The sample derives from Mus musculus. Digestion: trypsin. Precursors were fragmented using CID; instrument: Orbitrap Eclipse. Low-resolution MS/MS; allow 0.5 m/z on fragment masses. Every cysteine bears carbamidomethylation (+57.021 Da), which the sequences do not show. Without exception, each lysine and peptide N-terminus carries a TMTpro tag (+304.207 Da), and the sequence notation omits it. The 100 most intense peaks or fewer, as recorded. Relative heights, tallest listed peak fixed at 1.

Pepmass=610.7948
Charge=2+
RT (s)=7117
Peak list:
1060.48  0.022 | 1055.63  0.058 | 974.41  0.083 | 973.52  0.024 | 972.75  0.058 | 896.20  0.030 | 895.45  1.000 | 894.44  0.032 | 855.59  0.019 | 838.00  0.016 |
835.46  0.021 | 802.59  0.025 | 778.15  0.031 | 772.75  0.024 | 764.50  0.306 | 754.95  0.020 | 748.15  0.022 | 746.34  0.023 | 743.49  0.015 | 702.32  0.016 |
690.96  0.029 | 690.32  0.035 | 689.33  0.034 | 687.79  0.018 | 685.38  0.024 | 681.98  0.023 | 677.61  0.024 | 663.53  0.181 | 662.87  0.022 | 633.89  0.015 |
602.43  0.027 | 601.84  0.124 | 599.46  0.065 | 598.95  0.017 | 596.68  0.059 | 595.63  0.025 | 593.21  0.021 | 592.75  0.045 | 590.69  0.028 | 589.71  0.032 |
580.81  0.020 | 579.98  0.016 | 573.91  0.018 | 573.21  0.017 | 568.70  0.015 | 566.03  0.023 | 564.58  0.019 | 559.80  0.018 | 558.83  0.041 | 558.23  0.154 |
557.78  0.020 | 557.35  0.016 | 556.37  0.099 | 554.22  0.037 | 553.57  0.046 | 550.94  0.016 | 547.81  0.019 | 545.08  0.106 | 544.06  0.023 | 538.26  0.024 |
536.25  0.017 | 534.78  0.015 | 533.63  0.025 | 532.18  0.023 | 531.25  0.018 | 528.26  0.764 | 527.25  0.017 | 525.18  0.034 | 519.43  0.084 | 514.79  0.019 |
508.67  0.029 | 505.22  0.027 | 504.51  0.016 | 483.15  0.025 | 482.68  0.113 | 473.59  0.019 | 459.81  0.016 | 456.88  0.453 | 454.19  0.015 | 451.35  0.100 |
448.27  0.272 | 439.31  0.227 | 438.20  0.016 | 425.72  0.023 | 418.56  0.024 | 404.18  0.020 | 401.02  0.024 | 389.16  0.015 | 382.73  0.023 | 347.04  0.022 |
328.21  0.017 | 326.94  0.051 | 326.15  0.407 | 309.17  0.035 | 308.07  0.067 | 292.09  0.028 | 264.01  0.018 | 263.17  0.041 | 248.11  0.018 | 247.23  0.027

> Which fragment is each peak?
326.15 -> y2 +CF, 558.23 -> y4 +TM, 689.33 -> y5 +M, 663.53 -> b3 +NLM, 764.50 -> b4 +T, 895.45 -> b5 +M, 1055.63 -> b6 +C, 439.31 -> y3-18, 601.84 -> parent-18^2+

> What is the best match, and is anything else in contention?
{"NLMTMCF": "secure, 99%"}